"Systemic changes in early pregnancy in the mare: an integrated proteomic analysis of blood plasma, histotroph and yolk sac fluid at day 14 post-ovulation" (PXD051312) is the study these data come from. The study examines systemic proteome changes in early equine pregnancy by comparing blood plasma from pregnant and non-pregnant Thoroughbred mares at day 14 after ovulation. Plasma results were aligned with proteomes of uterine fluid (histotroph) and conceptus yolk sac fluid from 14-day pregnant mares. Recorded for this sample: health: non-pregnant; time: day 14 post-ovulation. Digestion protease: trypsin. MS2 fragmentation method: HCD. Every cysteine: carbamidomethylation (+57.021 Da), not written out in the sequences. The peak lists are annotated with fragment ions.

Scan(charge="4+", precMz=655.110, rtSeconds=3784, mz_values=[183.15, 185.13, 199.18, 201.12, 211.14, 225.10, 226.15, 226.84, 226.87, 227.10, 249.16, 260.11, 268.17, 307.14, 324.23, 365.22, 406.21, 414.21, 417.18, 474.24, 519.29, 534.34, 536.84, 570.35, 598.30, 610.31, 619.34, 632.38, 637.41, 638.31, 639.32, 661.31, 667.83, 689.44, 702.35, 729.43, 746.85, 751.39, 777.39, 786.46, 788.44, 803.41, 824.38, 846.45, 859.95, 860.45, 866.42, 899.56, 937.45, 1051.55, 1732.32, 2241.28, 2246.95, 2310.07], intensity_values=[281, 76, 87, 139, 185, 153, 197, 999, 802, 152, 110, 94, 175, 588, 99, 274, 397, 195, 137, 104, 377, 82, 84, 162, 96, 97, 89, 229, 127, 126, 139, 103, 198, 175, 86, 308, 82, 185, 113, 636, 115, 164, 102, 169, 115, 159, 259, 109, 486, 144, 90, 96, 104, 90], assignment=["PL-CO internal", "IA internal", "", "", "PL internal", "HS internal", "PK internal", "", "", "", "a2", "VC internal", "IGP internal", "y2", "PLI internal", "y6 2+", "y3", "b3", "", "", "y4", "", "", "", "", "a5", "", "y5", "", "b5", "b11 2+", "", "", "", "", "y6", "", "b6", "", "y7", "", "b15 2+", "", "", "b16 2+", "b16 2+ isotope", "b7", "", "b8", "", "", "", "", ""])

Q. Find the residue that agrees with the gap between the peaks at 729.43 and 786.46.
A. A difference of 57.03 is observed; it matches glycine (G), residue mass 57.02.

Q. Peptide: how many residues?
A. A total of 24 residues.

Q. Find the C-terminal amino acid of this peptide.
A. K, lysine.

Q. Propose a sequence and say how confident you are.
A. IYHSHIDAPKDIASGLIGPLIVCK 0.99